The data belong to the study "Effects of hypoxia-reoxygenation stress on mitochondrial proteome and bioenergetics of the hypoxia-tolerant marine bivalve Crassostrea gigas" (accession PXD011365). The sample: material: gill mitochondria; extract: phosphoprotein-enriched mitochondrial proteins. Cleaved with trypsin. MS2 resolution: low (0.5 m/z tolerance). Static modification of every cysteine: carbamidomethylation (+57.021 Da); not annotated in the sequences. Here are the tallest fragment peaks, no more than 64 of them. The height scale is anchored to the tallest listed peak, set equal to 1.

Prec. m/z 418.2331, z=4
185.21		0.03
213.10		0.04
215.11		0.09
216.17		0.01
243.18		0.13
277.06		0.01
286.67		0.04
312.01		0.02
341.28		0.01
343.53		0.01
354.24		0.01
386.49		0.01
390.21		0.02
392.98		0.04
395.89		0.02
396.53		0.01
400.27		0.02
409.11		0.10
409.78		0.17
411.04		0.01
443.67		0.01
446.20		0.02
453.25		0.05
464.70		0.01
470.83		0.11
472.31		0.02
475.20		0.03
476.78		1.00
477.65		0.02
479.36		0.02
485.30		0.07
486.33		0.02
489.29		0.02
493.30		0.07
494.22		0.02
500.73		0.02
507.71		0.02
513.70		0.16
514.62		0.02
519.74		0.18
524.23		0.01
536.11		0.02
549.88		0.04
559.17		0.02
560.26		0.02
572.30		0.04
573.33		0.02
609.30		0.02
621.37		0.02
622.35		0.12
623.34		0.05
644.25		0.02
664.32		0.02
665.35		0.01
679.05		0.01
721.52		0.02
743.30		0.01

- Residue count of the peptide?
  The peptide is 15 residues long.

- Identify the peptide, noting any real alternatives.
  LEAGERDDVLSPLKK
Assignment confidence: 99%
Other contenders: none close

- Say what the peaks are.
  - y4, 485.30
- y5, 572.30
- y5++, 286.67
- y7++, 392.98
- y9++, 507.71
- y13+++, 476.78
- y14+++, 519.74
- b2, 243.18
- b9++, 493.30
- b10++, 549.88
- y13-H2O+++, 470.83
- a2, 215.11
- y4 13C, 486.33

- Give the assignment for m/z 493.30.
  m/z 493.30 is due to b9++, that is, the first 9 residues (LEAGERDDV), charge 2+.